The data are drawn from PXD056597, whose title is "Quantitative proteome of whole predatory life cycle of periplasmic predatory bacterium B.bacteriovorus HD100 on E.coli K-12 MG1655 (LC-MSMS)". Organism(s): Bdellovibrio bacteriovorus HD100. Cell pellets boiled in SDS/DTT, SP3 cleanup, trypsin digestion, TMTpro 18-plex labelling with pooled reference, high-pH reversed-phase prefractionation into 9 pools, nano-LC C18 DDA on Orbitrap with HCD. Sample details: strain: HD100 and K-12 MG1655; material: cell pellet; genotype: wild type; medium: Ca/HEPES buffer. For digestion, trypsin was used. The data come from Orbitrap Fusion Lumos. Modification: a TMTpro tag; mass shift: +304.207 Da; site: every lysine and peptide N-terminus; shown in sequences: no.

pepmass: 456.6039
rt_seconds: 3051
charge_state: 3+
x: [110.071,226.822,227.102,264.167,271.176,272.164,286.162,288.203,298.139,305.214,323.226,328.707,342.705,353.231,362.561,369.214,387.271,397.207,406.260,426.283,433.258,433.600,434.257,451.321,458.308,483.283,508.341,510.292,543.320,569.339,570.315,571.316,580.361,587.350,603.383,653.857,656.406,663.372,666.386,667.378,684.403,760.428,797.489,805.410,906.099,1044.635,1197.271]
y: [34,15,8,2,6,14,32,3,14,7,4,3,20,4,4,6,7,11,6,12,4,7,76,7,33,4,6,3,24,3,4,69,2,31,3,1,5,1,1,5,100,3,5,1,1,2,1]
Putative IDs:
1) EHLPEAVIR | 65%
2) EHIPEAVIR | 35%
Mass alone cannot separate the I and L versions.
Peak assignments, assuming the first: 684.403 is b_3, 434.257 is b_1, 571.316 is b_2, 110.071 is immonium H, 458.308 is y_4, 286.162 is b_2++, 587.350 is y_5, 543.320 is a_2, 342.705 is b_3++, 298.139 is int PEA, 397.207 is int PEAV, 227.102 is int PE, 305.214 is whole tag, 387.271 is y_3, 271.176 is y_2-NH3, 406.260 is a_1, 667.378 is y_6-NH3, 797.489 is y_7, 656.406 is a_3, 569.339 is y_5-H2O, 288.203 is y_2, 510.292 is int PEAVI, 666.386 is b_3-H2O